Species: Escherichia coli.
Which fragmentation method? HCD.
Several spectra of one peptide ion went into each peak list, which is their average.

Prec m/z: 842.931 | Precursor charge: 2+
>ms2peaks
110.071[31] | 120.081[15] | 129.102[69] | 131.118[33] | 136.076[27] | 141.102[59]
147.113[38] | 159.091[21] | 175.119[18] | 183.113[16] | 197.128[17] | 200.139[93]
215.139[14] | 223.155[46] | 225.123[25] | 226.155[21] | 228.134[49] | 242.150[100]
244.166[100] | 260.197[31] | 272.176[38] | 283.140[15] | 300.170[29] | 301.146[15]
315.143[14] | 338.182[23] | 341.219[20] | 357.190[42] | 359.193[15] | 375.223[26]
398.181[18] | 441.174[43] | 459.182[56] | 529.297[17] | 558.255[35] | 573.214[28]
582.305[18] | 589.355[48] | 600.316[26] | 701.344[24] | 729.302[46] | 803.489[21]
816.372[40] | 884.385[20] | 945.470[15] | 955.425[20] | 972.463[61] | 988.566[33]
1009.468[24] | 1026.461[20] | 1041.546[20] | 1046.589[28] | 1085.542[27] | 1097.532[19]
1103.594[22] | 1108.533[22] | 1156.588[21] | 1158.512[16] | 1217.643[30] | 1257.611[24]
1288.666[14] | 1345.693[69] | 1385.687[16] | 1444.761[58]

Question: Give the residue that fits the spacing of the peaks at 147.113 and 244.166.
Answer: The residue mass of proline (P) is 97.053, which matches the gap of 97.053.

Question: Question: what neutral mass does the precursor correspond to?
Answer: Evaluating 2 × (m/z − 1.00728) gives 1683.847 Da.

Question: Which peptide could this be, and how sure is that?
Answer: IWGATAIGVN(deam)GDAVDPK (near certain, 99%)

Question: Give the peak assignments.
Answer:
129.102	y1-H2O+
147.113	y1+
159.091	immonium W
226.155	y2-H2O+
242.150	int(AIG)
244.166	y2+
272.176	a2+
300.170	b2+
301.146	int(GATA)
315.143	int(WGA)
341.219	int(AIGV)
357.190	b3+
359.193	y3+
582.305	b6-H2O+
600.316	b6+
701.344	y7+
816.372	y8+
955.425	y10-NH3+
972.463	y10+
1041.546	b11+
1085.542	y11+
1257.611	y13+
1385.687	y15+

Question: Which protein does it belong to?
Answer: Spermidine/putrescine-binding periplasmic protein (potD, P0AFK9), residues 130 to 146.

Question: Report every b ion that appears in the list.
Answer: b2, b3, b6 and b11.